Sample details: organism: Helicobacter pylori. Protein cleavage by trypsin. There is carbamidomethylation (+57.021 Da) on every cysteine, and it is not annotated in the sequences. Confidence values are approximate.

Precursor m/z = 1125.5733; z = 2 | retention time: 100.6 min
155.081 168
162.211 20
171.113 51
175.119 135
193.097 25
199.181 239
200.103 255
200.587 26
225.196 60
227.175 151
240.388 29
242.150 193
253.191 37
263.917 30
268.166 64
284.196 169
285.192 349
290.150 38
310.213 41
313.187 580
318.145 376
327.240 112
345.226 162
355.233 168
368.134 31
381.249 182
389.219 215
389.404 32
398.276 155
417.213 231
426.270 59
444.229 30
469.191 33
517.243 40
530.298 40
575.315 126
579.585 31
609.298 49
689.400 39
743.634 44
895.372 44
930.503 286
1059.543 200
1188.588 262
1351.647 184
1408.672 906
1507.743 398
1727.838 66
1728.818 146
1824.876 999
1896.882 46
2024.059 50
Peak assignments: 175.119 is y1 +R | 345.226 is y3 +AV | 575.315 is y5 +TE | 930.503 is y9 | 1059.543 is y10 +E | 1188.588 is y11 +E | 1351.647 is y12 +Y | 1408.672 is y13 +G | 1507.743 is y14 +V | 1727.838 is y16 +GY | 1824.876 is y17 +P | 227.175 is b2 +LI | 284.196 is b3 +G | 355.233 is b4 +A | 426.270 is b5 +A | 199.181 is a2 | 327.240 is a4 | 398.276 is a5 | 155.081 is internal-PG | 171.113 is internal-IG | 200.103 is internal-GAA | 242.150 is internal-QL | 313.187 is internal-IGAA | 318.145 is internal-PGY | 417.213 is internal-PGYV
Hits:
1. LIGAAPGYVGYEEGGQLTEAVR (99%)
Modifications: none
Formula: C100H156N26O33
Theoretical neutral mass: 2249.1328 Da
Mass error: -0.3 ppm
Matched intensity: 79%
Protein's organism: Helicobacter pylori
Residues the ladder does not order: G7-Y8, G14-L17, T18-E19, A20-V21